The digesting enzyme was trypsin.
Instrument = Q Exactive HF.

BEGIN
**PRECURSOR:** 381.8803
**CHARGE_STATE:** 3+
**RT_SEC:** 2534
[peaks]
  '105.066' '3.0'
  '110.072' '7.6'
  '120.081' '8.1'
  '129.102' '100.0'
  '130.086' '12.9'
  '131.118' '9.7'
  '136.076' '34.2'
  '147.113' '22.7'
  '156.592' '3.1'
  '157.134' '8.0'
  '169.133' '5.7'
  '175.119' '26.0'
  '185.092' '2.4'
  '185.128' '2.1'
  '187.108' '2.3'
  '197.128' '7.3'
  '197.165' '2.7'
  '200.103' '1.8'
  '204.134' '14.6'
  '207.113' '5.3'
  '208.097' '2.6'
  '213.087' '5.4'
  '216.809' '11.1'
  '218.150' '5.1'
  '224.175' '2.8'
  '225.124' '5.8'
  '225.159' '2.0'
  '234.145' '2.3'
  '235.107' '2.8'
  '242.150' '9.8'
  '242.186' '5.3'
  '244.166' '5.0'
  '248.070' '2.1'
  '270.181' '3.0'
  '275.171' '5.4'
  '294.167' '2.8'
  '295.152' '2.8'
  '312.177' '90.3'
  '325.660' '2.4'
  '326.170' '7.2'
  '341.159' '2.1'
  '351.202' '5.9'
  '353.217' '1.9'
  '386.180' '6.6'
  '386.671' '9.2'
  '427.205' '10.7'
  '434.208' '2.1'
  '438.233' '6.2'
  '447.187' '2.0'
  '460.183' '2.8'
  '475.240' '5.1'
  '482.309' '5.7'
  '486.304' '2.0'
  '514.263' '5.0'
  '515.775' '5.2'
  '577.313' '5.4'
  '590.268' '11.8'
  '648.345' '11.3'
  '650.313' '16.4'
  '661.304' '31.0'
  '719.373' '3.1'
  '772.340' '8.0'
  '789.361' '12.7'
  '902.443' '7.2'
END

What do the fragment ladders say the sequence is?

A neutral mass of 1142.619 Da follows from the precursor at m/z 381.8803 with charge 3+.

y series read C-terminus first; origin at water plus a proton (19.018):
y1 175.119: +156.101 = R
y2 312.177: +137.058 = H
y3 427.205: +115.028 = D
y4 590.268: +163.063 = Y
y5 661.304: +71.036 = A
y6 789.361: +128.057 = Q
y7 902.443: +113.082 = L/I
MH+ minus the last y ion: 241.18 = maybe K + L/I; order not shown

Putting the steps together: [241.18 Da]LQAYDHR. This is not a full sequence. L is written for L/I.

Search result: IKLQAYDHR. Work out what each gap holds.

241.18: IK, 241.179 by calculation
Whole peptide: calculated 1142.620 Da, measured 1142.619.

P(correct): 99%
Peaks accounted for: 110.072 H immonium; 136.076 Y immonium; 156.592 y2++; 169.133 b3-H2O++; 175.119 y1; 200.103 int QA; 207.113 int AY-CO; 224.175 b2-H2O; 225.159 b2-NH3; 235.107 int AY; 242.150 int LQ; 242.186 b2; 294.167 y2-H2O; 295.152 y2-NH3; 312.177 y2; 386.180 y6-H2O++; 386.671 y6-NH3++; 427.205 y3; 515.775 y8++; 590.268 y4; 661.304 y5; 772.340 y6-NH3; 789.361 y6; 902.443 y7